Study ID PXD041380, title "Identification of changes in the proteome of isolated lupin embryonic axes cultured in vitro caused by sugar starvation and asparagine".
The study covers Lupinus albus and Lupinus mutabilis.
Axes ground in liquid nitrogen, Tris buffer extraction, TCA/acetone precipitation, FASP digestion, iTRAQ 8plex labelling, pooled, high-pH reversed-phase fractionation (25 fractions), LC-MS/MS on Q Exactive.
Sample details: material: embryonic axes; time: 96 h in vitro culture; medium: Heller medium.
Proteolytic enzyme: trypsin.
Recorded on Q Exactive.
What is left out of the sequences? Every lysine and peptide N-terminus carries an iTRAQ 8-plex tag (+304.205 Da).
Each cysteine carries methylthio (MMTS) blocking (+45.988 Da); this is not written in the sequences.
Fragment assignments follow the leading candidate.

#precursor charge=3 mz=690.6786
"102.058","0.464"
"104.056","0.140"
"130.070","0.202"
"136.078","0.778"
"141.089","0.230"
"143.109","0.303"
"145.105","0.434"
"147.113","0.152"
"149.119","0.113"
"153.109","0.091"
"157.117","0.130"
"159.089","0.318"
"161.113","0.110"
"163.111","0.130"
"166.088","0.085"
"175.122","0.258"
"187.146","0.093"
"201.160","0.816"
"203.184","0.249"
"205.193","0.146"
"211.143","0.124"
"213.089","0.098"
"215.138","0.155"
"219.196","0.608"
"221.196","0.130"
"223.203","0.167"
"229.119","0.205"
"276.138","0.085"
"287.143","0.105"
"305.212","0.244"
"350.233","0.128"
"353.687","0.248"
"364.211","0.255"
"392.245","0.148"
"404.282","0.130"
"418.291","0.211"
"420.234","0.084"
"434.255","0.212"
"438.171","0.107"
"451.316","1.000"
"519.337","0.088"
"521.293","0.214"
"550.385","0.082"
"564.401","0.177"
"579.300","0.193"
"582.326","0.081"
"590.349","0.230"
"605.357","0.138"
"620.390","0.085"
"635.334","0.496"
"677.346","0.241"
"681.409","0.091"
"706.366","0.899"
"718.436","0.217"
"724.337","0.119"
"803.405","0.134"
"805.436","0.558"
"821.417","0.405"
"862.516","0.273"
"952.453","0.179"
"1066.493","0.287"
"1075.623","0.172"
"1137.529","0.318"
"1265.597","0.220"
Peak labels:
175.122: y1
305.212: intact tag
392.245: b1
521.293: b2
635.334: b3
706.366: b4
803.405: y6-H2O
805.436: b5
821.417: y6
952.453: y7
1066.493: y8
1137.529: y9
1265.597: y10
Sequence: SENAVQANMELEFQR
Est. probability: 0.99
Close rivals: n/a
Molecular formula: C80[13C]7H140N25[15N]O30S
Theoretical neutral mass: 2069.0155 Da
Precursor mass error: -0.7 ppm
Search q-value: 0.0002